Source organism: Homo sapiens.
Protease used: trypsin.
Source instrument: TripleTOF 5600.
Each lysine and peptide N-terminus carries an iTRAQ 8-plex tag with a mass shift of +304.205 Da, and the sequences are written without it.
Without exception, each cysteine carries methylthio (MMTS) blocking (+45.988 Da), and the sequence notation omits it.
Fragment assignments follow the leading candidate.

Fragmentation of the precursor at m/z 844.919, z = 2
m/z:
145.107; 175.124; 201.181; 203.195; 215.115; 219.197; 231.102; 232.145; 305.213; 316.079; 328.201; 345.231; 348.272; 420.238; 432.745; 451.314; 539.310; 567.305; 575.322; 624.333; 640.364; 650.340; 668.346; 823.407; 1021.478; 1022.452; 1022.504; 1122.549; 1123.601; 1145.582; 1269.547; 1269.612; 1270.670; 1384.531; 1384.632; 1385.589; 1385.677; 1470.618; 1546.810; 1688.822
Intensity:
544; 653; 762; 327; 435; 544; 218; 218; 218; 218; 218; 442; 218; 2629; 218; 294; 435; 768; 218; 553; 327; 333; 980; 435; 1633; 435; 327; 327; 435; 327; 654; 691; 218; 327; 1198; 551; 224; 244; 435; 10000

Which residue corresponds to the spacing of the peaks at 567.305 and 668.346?
A gap of 101.041 fits threonine (T), residue mass 101.048.

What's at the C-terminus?
R = arginine.

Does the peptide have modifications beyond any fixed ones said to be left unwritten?
None to report.

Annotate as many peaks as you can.
175.124  y1
215.115  y2-NH3
232.145  y2
328.201  y3-NH3
345.231  y3
420.238  b1
539.310  a2
567.305  b2
575.322  y5
640.364  a3
650.340  b3-H2O
668.346  b3
1021.478  y9
1122.549  y10
1269.612  y11

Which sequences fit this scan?
* DFTPVCTTELGR: very high, 99%

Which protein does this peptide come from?
Peroxiredoxin-6 (PRDX6, P30041), residues 42 to 53.

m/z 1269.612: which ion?
m/z: 1269.612 | Ion: y11 | Description: the last 11 residues (FTPVCTTELGR), charge 1+